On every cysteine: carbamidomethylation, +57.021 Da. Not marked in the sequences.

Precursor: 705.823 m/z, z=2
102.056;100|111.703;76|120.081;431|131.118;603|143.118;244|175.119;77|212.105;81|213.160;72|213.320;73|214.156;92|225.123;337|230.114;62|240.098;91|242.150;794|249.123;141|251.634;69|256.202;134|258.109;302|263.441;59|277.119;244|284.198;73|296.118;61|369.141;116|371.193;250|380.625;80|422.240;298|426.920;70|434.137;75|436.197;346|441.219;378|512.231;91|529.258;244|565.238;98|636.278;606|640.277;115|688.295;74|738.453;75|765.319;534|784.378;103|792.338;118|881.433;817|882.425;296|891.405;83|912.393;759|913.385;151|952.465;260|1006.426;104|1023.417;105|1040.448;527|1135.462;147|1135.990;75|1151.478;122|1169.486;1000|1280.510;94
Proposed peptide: LQEQFEAETCR [confident]
Mods: only the fixed ones
Molecular formula: C58H91N17O22S
Backbone bonds with an ion: 8 of 10
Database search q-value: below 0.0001
Protein: Paralemmin-3 (Palm3, A2TJV2)
Order not shown by the fragments: L1-Q2, T9-C10
Fragment matches: {"y1": 175.119, "y3": 436.197, "y4": 565.238, "y5": 636.278, "y6": 765.319, "y7": 912.393, "y8": 1040.448, "y9": 1169.486, "b2": 242.150, "b3": 371.193, "y8-NH3": 1023.417, "y9-H2O": 1151.478, "y10-NH3": 1280.510, "y10-H2O++": 640.277, "b2-NH3": 225.123, "a2": 214.156, "int. QE-CO": 230.114, "int. QE-H2O": 240.098, "int. FE-CO": 249.123, "int. QE": 258.109, "int. FE": 277.119, "E immonium": 102.056, "F immonium": 120.081}

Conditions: Sample species: Mus musculus. Conditions of this sample: strain: F9; tumor type: teratocarcinoma; extract: membrane-enriched fraction. The proteins had been digested by trypsin. How were the spectra acquired? On Q Exactive, using HCD.